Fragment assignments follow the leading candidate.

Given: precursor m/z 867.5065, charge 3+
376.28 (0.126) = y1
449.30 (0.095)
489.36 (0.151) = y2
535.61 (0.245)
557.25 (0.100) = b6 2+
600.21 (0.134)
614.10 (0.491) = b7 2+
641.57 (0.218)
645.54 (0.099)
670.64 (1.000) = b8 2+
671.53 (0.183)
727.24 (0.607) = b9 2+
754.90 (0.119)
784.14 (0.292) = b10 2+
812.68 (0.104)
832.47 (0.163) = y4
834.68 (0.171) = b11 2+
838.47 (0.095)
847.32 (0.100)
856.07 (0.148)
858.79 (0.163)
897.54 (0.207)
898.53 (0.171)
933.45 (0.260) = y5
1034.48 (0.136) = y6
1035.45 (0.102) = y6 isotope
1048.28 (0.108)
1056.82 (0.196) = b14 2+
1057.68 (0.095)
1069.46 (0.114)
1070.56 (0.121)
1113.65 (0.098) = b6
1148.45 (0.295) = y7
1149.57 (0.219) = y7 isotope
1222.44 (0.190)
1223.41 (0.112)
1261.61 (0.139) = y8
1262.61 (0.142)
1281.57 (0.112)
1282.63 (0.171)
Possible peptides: {"(+229.16)-DLK(+229.16)PSNLLINTTC(+125.05)DLK(+229.16)": "65%", "(+229.16)-DLK(+229.16)PSNLLLNTTC(+125.05)DLK(+229.16)": "35%"}
Mass alone cannot separate the I and L versions.
Precursor neutral mass: 2599.498 Da

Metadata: Taxonomy: Mus musculus. The proteins had been digested by trypsin. MS/MS on LTQ Orbitrap Velos, fragmentation by CID. Fragment m/z values are accurate only to about 0.5.